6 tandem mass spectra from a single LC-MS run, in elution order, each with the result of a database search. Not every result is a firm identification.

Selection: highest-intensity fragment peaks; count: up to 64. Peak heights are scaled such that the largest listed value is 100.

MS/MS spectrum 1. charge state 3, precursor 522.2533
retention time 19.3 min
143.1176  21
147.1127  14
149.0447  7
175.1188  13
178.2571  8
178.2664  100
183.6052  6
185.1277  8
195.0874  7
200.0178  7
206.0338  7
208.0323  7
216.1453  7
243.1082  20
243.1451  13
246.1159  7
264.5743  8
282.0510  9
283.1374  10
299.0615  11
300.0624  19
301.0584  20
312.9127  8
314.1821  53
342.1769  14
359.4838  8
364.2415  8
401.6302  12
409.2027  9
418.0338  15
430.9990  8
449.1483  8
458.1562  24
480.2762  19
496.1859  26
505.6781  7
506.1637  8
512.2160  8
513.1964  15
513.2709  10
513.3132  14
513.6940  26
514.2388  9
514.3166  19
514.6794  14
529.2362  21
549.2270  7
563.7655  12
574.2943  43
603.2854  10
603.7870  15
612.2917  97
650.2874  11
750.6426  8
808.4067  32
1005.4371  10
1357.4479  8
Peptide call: AGGGVPGSSSPHPGTGSR (very likely, 90%)
Chemical formula: C63H101N23O24
Precursor mass error: -0.6 ppm
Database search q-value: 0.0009
Source protein: Arf-GAP with GTPase, ANK repeat and PH domain-containing protein 2 (AGAP2, A0A096NYF0)
Peak identities: 612.2917: y13^2, 314.1821: a5, 574.2943: y6, 808.4067: y8, 243.1082: b4, 603.7870: y13-H2O^2 isotope, 342.1769: b5, 175.1188: y1, 563.7655: y12^2, 603.2854: y13-H2O^2

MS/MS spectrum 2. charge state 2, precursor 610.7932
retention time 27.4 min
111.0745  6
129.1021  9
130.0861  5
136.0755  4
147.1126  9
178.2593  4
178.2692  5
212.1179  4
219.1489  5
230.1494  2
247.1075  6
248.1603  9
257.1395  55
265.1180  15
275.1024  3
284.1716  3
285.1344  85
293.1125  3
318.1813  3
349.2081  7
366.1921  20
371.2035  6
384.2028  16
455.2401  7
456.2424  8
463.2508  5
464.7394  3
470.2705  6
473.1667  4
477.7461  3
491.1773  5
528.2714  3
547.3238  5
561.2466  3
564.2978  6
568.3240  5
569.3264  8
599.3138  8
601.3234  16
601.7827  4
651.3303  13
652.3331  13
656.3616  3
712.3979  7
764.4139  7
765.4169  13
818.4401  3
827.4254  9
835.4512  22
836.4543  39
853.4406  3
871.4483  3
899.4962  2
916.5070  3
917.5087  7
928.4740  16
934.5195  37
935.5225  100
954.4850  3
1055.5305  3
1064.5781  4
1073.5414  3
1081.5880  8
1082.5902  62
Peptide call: EYTDLEVSHK (very likely, 90%)
Chemical formula: C53H81N13O20
Precursor mass error: -0.2 ppm
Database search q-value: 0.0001
Source protein: Reticulon (RTN4, A0A096N0R3)
Peak identities: 928.4740: y8, 265.1180: a2, 827.4254: y7, 129.1021: y1-H2O, 147.1126: y1, 599.3138: y5, 712.3979: y6, 470.2705: y4, 371.2035: y3, 491.1773: b4-H2O, 130.0861: y1-NH3, 601.7827: precursor-H2O^2, 136.0755: immonium Y, 464.7394: y8^2, 275.1024: b2-H2O, 293.1125: b2, 284.1716: y2
Probably co-isolated: HFVALSTNTTK/2 at m/z 609.83, with 248.1603: y2, 285.1344: b2, 349.2081: y3, 384.2028: b3, 455.2401: b4, 463.2508: y4, 564.2978: y5, 568.3240: b5, 651.3303: y6, 764.4139: y7, 835.4512: y8, 934.5195: y9, 1081.5880: y10

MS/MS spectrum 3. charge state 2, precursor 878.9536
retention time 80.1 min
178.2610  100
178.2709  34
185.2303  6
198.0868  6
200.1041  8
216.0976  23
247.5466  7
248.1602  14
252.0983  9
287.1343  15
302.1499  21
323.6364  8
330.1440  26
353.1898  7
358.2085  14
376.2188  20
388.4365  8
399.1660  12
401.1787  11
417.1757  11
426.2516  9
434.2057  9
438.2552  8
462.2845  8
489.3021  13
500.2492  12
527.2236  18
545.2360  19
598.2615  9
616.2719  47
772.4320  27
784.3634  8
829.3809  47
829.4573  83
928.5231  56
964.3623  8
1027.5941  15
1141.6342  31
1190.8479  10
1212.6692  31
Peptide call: (-17.03)-QFASQANVVGPWIQTK (near certain, 99%)
Chemical formula: C81H121N21O23
Precursor mass error: -1.0 ppm
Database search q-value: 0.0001
Source protein: Actinin alpha 4 (ACTN4, A0A0A0MU58)
Peak identities: 829.4573: y7, 928.5231: y8, 616.2719: b6, 829.3809: b8, 1141.6342: y10, 1212.6692: y11, 772.4320: y6, 330.1440: b3, 216.0976: internal-SQ, 302.1499: a3, 376.2188: y3, 545.2360: b5, 527.2236: b5-H2O, 287.1343: internal-ASQ, 1027.5941: y9, 358.2085: y3-H2O, 248.1602: y2, 489.3021: y4, 399.1660: b4-H2O, 417.1757: b4, 401.1787: internal-SQAN, 598.2615: b6-H2O, 434.2057: internal-FASQ, 200.1041: internal-QA, 198.0868: internal-SQ-H2O

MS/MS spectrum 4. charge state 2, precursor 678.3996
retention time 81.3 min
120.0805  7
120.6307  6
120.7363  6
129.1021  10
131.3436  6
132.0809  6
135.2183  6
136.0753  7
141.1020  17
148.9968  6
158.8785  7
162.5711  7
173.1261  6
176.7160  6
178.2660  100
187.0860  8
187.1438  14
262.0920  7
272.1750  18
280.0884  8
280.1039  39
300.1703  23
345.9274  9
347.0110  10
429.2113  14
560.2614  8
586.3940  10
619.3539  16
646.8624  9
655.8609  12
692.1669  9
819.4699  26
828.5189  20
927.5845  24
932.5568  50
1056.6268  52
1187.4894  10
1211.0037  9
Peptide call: IWEVELINVLK (very likely, 90%)
Chemical formula: C65H106N14O17
Precursor mass error: -1.0 ppm
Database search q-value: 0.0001
Source protein: Ankyrin repeat and sterile alpha motif domain-containing protein 1B (ANKS1B, A0A2I3NB89)
Peak identities: 1056.6268: y9, 927.5845: y8, 300.1703: b2, 828.5189: y7, 272.1750: a2, 429.2113: b3, 586.3940: y5, 129.1021: y1-H2O

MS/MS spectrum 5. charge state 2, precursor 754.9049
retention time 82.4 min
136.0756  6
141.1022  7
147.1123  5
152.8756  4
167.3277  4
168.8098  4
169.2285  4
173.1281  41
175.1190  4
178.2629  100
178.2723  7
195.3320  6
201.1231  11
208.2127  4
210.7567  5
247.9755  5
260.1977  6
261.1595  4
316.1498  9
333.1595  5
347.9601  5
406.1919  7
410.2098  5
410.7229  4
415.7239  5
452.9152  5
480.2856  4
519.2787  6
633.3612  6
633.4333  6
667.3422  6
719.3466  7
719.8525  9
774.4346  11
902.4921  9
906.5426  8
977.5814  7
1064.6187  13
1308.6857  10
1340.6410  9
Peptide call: SLDESALC(+57.02)IFILK (near certain, 99%)
Chemical formula: C68H113N15O21S
Precursor mass error: -0.2 ppm
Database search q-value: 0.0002
Source protein: Plexin-A4 (PLXNA4, A0A096NEW7)
Peak identities: 173.1281: a2, 1064.6187: y9, 201.1231: b2, 1308.6857: y11, 316.1498: b3, 906.5426: y7, 977.5814: y8, 260.1977: y2, 633.4333: y5, 147.1123: y1
Probably co-isolated: SINPDEAVAYGAAVQAAILSGDK/3 at m/z 754.05, with 406.1919: y4, 519.2787: y5, 774.4346: y8, 902.4921: y9

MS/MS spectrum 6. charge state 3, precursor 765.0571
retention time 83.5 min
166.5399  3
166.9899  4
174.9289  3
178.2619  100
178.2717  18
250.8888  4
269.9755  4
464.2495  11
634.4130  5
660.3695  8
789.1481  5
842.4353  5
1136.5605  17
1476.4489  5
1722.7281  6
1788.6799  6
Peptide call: WLDTQVVLAMPYDTPVPGYK (toss-up, 60%)
Peak identities: 1136.5605: y10, 464.2495: y4, 660.3695: y6, 842.4353: b7

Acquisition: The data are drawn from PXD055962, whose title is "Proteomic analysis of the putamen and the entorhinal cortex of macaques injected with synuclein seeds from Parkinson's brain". The sample: organism: Papio (baboon). Protein cleavage by trypsin. The instrument was Orbitrap Fusion Lumos, and the fragmentation method was HCD.